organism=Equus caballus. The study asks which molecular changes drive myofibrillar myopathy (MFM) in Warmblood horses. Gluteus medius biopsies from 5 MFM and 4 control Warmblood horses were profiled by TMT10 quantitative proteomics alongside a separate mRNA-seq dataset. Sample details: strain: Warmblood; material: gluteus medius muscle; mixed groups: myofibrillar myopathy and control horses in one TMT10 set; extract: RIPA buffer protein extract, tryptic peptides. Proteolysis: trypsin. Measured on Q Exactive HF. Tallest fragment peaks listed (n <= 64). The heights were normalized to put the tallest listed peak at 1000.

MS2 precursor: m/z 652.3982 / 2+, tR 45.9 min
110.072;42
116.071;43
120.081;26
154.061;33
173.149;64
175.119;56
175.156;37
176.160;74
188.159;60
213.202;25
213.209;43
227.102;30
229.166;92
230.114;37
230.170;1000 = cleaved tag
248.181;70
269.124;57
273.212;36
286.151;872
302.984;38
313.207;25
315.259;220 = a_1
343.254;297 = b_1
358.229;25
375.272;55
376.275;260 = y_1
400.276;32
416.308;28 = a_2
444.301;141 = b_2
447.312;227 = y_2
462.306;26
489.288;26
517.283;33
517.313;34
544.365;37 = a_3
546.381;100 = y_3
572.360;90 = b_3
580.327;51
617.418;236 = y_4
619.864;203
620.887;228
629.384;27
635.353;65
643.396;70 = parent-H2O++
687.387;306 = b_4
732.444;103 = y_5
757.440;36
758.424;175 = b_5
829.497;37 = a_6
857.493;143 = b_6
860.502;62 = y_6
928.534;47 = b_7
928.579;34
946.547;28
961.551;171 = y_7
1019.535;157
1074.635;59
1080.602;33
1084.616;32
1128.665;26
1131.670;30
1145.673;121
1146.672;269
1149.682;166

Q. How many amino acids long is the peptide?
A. It has 8 residues.

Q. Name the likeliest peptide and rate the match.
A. (+229.16)-LTQDAVAK(+229.16)
Confidence: very strong
Runners-up: none found

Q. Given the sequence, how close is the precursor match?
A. The error is -7.2 ppm, given a calculated m/z of 652.4029.

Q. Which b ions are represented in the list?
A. b1, b2, b3, b4, b5, b6 and b7.

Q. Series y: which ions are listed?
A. y1, y2, y3, y4, y5, y6 and y7.

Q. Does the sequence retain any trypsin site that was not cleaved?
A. The peptide contains none.